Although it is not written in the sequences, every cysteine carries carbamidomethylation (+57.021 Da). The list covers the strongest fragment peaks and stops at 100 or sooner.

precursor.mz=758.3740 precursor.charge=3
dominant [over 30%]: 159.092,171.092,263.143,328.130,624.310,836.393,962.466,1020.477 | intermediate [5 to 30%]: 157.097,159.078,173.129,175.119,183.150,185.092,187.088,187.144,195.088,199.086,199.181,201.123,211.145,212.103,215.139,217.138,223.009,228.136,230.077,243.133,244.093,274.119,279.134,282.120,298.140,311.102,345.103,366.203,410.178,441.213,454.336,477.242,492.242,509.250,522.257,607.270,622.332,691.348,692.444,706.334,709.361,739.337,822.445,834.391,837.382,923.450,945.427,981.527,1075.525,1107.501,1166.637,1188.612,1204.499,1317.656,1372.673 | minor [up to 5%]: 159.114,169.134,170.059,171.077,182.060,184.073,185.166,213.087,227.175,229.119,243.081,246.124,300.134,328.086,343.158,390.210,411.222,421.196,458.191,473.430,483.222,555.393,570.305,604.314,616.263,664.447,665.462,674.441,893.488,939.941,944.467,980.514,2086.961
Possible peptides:
* GHSGAVLSLASWSPSPN[Deamidated]FSTGGR, fairly high
Mods: deamidation on N17
Theoretical neutral mass: 2272.0873 Da
Precursor error: +5.7 ppm
Protein match: PRO11 (pro11, A0A8S8ZGG8)
Observed mass: 2272.100 Da
Annotated peaks: 175.119 y1 | 390.210 y4 | 477.242 y5 | 624.310 y6 | 739.337 y7 | 836.393 y8 | 1020.477 y10 | 1107.501 y11 | 195.088 b2 | 282.120 b3 | 410.178 b5 | 509.250 b6 | 622.332 b7 | 709.361 b8 | 822.445 b9 | 893.488 b10 | 980.514 b11 | 246.124 b6-H2O^2+ | 604.314 b7-H2O | 691.348 b8-H2O | 228.136 internal GAV | 159.092 Imm-W

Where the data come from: Species: Sordaria macrospora. Experimental condition: material: mycelium, biotin affinity-enriched proteins; medium: Biomalt maize medium. Proteins were digested with trypsin. Instrument = Q Exactive HF. Charge deconvolution was applied to those fragments whose charge was readable.